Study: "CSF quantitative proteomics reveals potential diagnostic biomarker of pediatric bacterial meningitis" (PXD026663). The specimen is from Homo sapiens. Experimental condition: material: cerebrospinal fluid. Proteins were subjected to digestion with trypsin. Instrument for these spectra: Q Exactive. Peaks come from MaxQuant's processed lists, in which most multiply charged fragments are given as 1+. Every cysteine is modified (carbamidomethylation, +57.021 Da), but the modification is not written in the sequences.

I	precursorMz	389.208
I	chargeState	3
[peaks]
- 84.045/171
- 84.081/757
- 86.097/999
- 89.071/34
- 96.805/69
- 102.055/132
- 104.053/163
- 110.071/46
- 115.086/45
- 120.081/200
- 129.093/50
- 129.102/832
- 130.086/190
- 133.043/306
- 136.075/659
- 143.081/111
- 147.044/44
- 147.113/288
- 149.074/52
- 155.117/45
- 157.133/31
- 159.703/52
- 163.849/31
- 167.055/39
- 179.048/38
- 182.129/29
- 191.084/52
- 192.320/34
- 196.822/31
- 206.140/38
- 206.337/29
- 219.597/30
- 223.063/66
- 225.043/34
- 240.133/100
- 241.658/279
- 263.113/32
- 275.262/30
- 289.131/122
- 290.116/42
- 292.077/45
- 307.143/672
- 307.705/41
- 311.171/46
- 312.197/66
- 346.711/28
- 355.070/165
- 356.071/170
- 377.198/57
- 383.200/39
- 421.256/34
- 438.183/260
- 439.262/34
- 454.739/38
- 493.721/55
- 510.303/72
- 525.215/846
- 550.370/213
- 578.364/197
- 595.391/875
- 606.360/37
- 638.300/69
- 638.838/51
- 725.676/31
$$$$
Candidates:
1) EKKAALSMCK [99%]
Theoretical neutral mass: 1164.5995 Da
Matched intensity: 60%
Backbone bonds with an ion: 6 of 9
From protein: Prostaglandin-H2 D-isomerase (PTGDS, P41222)
Species: Homo sapiens
Marked peaks:
Imm-L/I 86.097
y4 525.215
y1-H2O 129.102
Imm-K-NH3 84.081
y2 307.143
Imm-C(cam) 133.043
y1 147.113
y3 438.183
y1-NH3 130.086
Imm-E-H2O 84.045
Imm-M 104.053
a1 102.055
y2-H2O 289.131
b2-H2O 240.133
b5-H2O 510.303
y5 638.300
b6-H2O 2+ 312.197
y2-NH3 290.116
precursor-H2O 3+ 383.200
y8 2+ 454.739
b4-H2O 439.262
y4 2+ 263.113
y3 2+ 219.597